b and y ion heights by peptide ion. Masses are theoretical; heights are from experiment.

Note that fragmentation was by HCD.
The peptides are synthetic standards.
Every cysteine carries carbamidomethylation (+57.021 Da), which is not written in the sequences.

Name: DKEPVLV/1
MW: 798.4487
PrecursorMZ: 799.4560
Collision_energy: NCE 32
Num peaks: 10
231.170 39 y2
244.129 20 b2
330.239 4 y3
373.172 48 b3
427.292 100 y4
470.225 7 b4
556.334 8 y5
569.293 26 b5
682.377 34 b6
684.429 3 y6

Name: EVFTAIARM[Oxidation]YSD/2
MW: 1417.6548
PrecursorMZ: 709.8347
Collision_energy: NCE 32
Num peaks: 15
134.045 8 y1
221.077 34 y2
229.118 100 b2
376.187 17 b3
477.234 13 b4
548.271 12 b5
687.277 22 y5
758.314 87 y6
871.398 84 y7
888.494 10 b8
942.435 83 y8
1035.529 11 b9
1043.483 76 y9
1190.551 44 y10
1198.593 9 b10

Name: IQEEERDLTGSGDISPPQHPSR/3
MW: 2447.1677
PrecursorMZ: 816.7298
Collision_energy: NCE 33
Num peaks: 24
175.119 10 y1
242.150 19 b2
248.635 4 y4++
359.204 30 y3
361.191 18 y6++
371.193 4 b3
409.717 91 y7++
453.233 16 y8++
496.263 14 y4
721.374 52 y6
818.427 100 y7
900.406 11 b7
905.459 60 y8
1013.490 4 b8
1018.543 12 y9
1039.499 5 y19++
1104.020 24 y20++
1114.537 10 b9
1258.591 4 b11
1315.612 4 b12
1334.645 6 y13
1430.639 52 b13
1543.724 5 b14
1630.755 12 b15

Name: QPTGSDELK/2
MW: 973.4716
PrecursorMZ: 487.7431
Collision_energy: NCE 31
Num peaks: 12
147.113 60 y1
226.119 1 b2
260.197 59 y2
375.187 14 y7++
389.239 13 y3
423.714 12 y8++
504.266 24 y4
591.298 41 y5
648.320 92 y6
749.368 100 y7
828.373 4 b8
846.420 6 y8

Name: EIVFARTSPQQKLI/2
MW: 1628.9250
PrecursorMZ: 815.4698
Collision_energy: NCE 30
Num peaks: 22
243.134 33 b2
245.186 5 y2
342.202 12 b3
373.281 18 y3
501.340 5 y4
629.333 7 b11++
644.872 5 y11++
693.380 9 b12++
694.406 7 y12++
716.409 7 b6
726.451 9 y6
749.922 100 b13++
817.457 4 b7
904.489 35 b8
1001.541 2 b9
1070.632 4 y9
1129.600 25 b10
1141.669 5 y10
1257.659 35 b11
1288.737 9 y11
1385.754 5 b12
1387.806 4 y12

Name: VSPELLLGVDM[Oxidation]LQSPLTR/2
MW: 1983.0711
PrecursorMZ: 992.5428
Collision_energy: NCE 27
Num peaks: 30
175.119 4 y1
187.108 1 b2
276.167 3 y2
413.203 5 b4
486.303 26 y4
526.287 15 b5
573.336 30 y5
639.371 32 b6
673.361 3 y12++
701.394 13 y6
729.903 3 y13++
752.455 23 b7
786.445 2 y14++
809.477 11 b8
814.478 8 y7
899.493 57 y16++
908.545 9 b9
943.009 3 y17++
961.514 9 y8
1023.572 1 b10
1076.541 36 y9
1170.608 2 b11
1175.609 16 y10
1232.630 100 y11
1283.692 3 b12
1345.714 44 y12
1411.750 4 b13
1458.798 19 y13
1498.782 3 b14
1571.883 4 y14

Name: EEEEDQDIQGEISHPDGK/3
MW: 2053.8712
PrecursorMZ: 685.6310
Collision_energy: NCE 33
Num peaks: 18
147.113 20 y1
204.134 48 y2
259.092 45 b2
319.161 7 y3
377.198 7 y7++
416.214 100 y4
470.230 22 y9++
534.259 16 y10++
553.273 21 y5
590.801 6 y11++
640.305 47 y6
648.315 13 y12++
753.389 30 y7
769.858 15 y14++
875.290 7 b7
939.453 87 y9
1067.512 28 y10
1180.596 4 y11